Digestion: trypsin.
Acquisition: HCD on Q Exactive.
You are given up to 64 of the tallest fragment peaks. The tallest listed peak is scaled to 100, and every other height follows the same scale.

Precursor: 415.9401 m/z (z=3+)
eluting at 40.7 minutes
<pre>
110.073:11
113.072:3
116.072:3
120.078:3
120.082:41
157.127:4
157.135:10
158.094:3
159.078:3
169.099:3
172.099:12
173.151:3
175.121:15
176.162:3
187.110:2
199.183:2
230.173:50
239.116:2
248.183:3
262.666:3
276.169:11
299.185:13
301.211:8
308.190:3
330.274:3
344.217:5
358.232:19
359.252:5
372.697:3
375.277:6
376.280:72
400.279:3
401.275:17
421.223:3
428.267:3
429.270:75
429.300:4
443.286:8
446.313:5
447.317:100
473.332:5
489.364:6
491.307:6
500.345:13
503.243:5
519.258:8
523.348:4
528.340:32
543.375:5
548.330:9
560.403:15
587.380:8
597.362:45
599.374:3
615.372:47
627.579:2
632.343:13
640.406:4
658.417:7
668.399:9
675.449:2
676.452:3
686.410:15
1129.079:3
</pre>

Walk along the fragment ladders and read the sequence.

A neutral mass of 1244.798 Da follows from the precursor at m/z 415.9401 with charge 3+.

y series | from C-terminus | start H2O + H+ (19.018):
y1 376.280: +357.262 = K(+229.16)
y2 447.317: +71.037 = A
y3 560.403: +113.086 = L/I
The gap from the last y ion to the whole peptide (MH+) is 685.40, which corresponds to an unassigned stretch

Here is the b series, read from the N-terminus and starting from a proton (1.007):
b1 301.211: +300.204 = A with the terminal +229.16
b2 358.232: +57.021 = G
b3 429.270: +71.038 = A
b4 528.340: +99.070 = V
b5 615.372: +87.032 = S
b6 686.410: +71.038 = A
Last b ion to whole peptide (MH+, less water): 541.39 = an unassigned stretch

The sequence assigned to this spectrum is [TMT6plex]-AGAVSALAK[TMT6plex], and its computed mass is 1244.786 Da. The ladders do not distinguish L from I.

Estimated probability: 99%
What each peak is: 159.08 [int(SA)]; 169.10 [int(VS-H2O)]; 187.11 [int(VS)]; 230.17 [cleaved tag]; 301.21 [b1]; 358.23 [b2]; 359.25 [y1-NH3]; 376.28 [y1]; 401.28 [a3]; 429.27 [b3]; 447.32 [y2]; 500.35 [a4]; 528.34 [b4]; 543.38 [y3-NH3]; 560.40 [y3]; 587.38 [a5]; 597.36 [b5-H2O]; 615.37 [b5]; 658.42 [a6]; 668.40 [b6-H2O]; 686.41 [b6]